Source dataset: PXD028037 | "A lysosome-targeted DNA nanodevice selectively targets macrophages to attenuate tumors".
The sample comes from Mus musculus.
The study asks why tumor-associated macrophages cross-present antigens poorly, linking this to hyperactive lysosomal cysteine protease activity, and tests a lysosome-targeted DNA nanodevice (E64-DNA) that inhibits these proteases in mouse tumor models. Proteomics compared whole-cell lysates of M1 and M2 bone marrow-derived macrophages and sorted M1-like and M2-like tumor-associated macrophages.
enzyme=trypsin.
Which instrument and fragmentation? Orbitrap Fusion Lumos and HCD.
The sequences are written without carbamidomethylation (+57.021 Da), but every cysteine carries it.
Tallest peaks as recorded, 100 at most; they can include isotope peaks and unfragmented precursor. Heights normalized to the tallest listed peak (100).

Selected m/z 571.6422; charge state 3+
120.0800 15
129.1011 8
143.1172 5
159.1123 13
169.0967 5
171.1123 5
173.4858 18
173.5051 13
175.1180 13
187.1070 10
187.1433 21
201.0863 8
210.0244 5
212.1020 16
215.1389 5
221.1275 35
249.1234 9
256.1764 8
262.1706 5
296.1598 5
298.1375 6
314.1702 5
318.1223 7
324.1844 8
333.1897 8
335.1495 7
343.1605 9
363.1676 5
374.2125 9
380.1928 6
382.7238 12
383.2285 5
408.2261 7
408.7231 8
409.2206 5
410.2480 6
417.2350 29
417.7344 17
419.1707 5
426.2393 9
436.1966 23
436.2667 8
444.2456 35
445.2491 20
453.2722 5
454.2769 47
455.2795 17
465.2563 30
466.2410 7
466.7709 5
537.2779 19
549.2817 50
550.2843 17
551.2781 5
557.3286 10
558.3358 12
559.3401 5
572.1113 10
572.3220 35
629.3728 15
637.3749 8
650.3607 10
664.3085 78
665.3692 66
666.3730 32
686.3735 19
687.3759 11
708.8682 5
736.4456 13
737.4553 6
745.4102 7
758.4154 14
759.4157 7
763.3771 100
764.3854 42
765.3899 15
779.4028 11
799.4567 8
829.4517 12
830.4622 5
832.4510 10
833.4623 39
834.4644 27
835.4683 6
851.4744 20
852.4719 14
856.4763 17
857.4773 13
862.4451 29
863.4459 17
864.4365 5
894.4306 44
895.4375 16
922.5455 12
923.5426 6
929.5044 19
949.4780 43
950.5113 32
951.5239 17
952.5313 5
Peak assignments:
mz,ion
120.0800,b2-NH3++
159.1123,int. VS-CO
169.0967,int. VS-H2O
175.1180,y1
187.1070,int. VS
187.1433,int. LT-CO
212.1020,int. PN
215.1389,int. LT
256.1764,b2
296.1598,int. PTP
314.1702,int. VVD
318.1223,y2-NH3
324.1844,b6-H2O++
333.1897,b6++
335.1495,y2
374.2125,b7-NH3++
382.7238,b7++
383.2285,b7++ isotope
417.2350,b8-H2O++
417.7344,b8-H2O++ isotope
419.1707,y3-NH3
426.2393,b8++
436.1966,y3
436.2667,b4-H2O
454.2769,b4
455.2795,b4 isotope
466.2410,y8-H2O++
466.7709,b9-H2O++
549.2817,y4
550.2843,y4 isotope
637.3749,a6
664.3085,y5
665.3692,b6
666.3730,b6 isotope
763.3771,y6
764.3854,y6 isotope
765.3899,y6 2nd isotope
833.4623,b8-H2O
834.4644,b8-H2O isotope
835.4683,b8-H2O 2nd isotope
851.4744,b8
852.4719,b8 isotope
862.4451,y7
863.4459,y7 isotope
949.4780,y8
Interpretation: RVPTPNVSVVDLTCR
Confidence: 0.99
Elemental formula: C72H125N23O23S
Cleavages seen: 11 of 14
Peptide ends: one end was not made by the enzyme